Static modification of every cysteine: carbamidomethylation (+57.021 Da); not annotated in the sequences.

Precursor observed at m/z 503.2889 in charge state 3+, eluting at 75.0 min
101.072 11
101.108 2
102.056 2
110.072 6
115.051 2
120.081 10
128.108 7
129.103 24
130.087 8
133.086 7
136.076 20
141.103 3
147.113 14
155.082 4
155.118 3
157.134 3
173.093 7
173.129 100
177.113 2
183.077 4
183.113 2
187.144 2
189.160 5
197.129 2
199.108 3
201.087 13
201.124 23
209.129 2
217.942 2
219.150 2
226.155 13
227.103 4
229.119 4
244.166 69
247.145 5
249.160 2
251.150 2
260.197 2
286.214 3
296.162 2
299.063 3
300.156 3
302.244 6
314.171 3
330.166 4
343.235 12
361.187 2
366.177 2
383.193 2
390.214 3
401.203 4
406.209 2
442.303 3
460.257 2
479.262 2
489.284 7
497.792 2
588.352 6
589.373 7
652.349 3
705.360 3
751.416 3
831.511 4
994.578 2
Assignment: TVEALYK[GG]FVVPK (prob. 99%)
Modified residues: a diglycine remnant of ubiquitin on K7
Elemental formula: C72H114N16O19
Precursor error: +0.2 ppm
Intensity explained: 80%
Bonds covered: 10 of 11
Protein: Solute carrier family 25 member 3 (SLC25A3, Q00325)
Observed mass: 1506.845 Da
Order not shown by the fragments: T1-V2
Labelled peaks: 101.108 is imm K, 102.056 is imm E, 120.081 is imm F, 129.103 is y1-H2O+, 130.087 is y1-NH3+, 136.076 is imm Y, 147.113 is y1+, 173.093 is internal-EA-CO, 173.129 is a2+, 183.077 is internal-EA-H2O, 183.113 is b2-H2O+, 197.129 is internal-VP, 201.087 is internal-EA, 201.124 is b2+, 219.150 is internal-FV-CO, 226.155 is y2-H2O+, 229.119 is internal-VE, 244.166 is y2+, 247.145 is internal-FV, 296.162 is internal-EAL-H2O, 300.156 is internal-VEA, 314.171 is internal-EAL, 330.166 is b3+, 343.235 is y3+, 383.193 is b4-H2O+, 390.214 is internal-K[GG]F, 401.203 is b4+, 406.209 is internal-YK[GG], 442.303 is y4+, 489.284 is internal-K[GG]FV, 497.792 is y7++, 588.352 is internal-K[GG]FVV, 589.373 is y5+, 652.349 is internal-YK[GG]FV, 831.511 is y6+, 994.578 is y7+

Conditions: Taxon: Homo sapiens. Recorded for this sample: strain: U2OS; material: cells; treatment: MG132 (proteasome inhibitor); dose: 10 µM; time: 4 h; medium: DMEM with 10% fetal bovine serum; extract: diGly (K-ε-GG) antibody enrichment; fraction: pool P2. Peptides were generated by digestion with trypsin. MS2 spectra: HCD, acquired on Q Exactive.